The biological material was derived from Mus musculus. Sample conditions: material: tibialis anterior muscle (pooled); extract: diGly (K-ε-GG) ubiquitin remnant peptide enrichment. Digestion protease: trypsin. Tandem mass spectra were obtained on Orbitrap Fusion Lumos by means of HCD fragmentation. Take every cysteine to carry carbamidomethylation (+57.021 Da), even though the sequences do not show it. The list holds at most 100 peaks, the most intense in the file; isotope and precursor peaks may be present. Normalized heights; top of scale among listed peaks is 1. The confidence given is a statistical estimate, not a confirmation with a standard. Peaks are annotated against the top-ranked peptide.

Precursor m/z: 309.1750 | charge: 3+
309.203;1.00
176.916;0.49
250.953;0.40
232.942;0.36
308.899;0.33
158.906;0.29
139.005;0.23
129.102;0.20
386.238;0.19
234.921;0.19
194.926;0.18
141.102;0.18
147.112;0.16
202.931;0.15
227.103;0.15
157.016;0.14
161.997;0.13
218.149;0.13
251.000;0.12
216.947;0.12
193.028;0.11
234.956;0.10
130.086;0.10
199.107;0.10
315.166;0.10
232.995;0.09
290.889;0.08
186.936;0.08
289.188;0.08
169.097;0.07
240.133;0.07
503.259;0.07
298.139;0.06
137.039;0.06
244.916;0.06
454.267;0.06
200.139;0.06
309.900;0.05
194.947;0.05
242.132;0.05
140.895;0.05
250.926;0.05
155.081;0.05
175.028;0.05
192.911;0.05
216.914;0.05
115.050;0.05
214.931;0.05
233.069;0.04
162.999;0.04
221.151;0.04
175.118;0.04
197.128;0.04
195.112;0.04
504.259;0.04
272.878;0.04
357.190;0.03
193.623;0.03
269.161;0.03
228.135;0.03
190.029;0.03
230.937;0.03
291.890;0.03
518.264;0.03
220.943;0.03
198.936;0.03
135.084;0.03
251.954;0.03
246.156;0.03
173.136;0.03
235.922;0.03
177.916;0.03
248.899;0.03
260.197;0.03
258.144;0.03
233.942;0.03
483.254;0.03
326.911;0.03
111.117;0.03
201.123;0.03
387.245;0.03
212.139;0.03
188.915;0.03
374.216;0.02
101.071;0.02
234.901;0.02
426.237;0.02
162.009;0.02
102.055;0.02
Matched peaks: 147.112 is y1 +K, 218.149 is y2 +A, 289.188 is y3 +A, 386.238 is y4 +P, 193.623 is y4^2+, 227.103 is b2 +PE, 298.139 is b3 +A, 129.102 is y1-18, 130.086 is y1-17, 200.139 is y2-18, 201.123 is y2-17, 199.107 is a2, 102.055 is Imm-E, 387.245 is y4 M+1
Proposed sequence: PEAK[GG]PAAK
Match confidence: 99%
Precursor mass error: +0.3 ppm
Intensity explained: 16%
Backbone bonds with an ion: 6 of 7
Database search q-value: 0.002
Taxon: Mus musculus
Observed mass: 924.503 Da